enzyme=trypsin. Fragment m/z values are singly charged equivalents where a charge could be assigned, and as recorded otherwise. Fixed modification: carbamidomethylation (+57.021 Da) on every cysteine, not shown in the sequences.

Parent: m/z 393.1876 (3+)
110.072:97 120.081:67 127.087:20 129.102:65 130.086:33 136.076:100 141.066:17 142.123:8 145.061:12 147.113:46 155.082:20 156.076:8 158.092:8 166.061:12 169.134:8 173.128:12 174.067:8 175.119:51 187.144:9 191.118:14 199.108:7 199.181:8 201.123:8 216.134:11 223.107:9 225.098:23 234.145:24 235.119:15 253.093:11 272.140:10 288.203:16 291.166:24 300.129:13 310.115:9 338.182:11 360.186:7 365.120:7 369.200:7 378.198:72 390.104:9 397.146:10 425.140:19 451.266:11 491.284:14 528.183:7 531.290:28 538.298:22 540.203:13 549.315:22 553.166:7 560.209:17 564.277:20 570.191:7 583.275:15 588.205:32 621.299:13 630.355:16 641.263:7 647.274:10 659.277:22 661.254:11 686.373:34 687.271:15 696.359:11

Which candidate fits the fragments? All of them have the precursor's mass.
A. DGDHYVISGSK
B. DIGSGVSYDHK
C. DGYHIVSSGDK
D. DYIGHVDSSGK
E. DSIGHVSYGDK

Candidate A: DGDHYVISGSK. Matching b and y ions: 8 for A, 1 for B, 1 for C, 3 for D and 1 for E.

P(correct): 0.98
Labelled peaks:
110.072 → imm. H
129.102 → y1-18
130.086 → y1-17
136.076 → imm. Y
145.061 → a2
147.113 → y1
216.134 → y2-18
234.145 → y2
291.166 → y3
310.115 → int(GDH)
360.186 → y4-18
378.198 → y4
397.146 → a4
425.140 → b4
491.284 → y5
560.209 → a5
570.191 → b5-18
588.205 → b5
659.277 → a6
687.271 → b6